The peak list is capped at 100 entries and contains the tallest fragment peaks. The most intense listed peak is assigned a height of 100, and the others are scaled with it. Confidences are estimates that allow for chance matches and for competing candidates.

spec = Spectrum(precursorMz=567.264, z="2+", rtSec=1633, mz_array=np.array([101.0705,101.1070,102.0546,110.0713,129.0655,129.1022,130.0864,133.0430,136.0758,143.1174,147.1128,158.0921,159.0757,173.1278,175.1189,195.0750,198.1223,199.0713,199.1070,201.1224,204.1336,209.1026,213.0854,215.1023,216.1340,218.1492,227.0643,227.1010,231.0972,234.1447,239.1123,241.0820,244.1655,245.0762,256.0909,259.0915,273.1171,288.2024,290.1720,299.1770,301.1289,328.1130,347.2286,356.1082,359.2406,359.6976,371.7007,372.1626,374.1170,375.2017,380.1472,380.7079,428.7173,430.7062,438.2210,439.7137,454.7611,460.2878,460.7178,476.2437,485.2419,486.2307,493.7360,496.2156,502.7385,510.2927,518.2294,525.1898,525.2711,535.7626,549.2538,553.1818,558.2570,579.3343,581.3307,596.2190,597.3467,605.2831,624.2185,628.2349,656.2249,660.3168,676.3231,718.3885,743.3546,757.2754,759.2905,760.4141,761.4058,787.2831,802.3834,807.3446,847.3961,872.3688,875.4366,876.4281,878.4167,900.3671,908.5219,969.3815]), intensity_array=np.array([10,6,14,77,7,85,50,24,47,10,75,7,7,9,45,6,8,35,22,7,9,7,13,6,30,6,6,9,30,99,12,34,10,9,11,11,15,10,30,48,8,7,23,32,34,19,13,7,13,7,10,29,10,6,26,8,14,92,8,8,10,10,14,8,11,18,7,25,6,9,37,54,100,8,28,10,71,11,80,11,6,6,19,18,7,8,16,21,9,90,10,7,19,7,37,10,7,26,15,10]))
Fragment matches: {"y1 +R": 175.1189, "y2 +L": 288.2024, "y3 +A": 359.2406, "y4 +T": 460.2878, "y5 +H": 597.3467, "y5++": 299.1770, "y6 +Y": 760.4141, "y6++": 380.7079, "y7 +D": 875.4366, "y7++": 438.2210, "y8++ +E": 502.7385, "b2 +EE": 259.0915, "b3 +D": 374.1170, "y1-NH3": 158.0921, "y5-H2O": 579.3343, "y5-H2O++": 290.1720, "y6-H2O++": 371.7007, "y8-H2O++": 493.7360, "b2-H2O": 241.0820, "b3-H2O": 356.1082, "b5-H2O": 656.2249, "b6-H2O": 757.2754, "a1": 102.0546, "a2": 231.0972, "precursor-H2O++": 558.2570, "imm H": 110.0713, "imm Y": 136.0758}
Suggested sequence: EEDYHTALR
Confidence: confident, 99%
PTMs: none
Monoisotopic mass: 1132.5149 Da
Share of listed intensity explained: 39%
Backbone bonds with an ion: 8 of 8
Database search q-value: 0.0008
Protein: FYVE and coiled-coil domain-containing protein 1 (FYCO1, Q9BQS8)
Protein positions: 330-338
Species: Homo sapiens
Measured neutral mass: 1132.513 Da
Residues whose order the peaks leave open: none

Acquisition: Species listed for the study: Homo sapiens and Mus musculus. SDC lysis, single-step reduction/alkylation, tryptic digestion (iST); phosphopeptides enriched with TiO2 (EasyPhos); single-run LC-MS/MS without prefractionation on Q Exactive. Experimental condition: material: pancreatic islets. Proteins were digested with trypsin. Data were collected with HCD fragmentation on Q Exactive.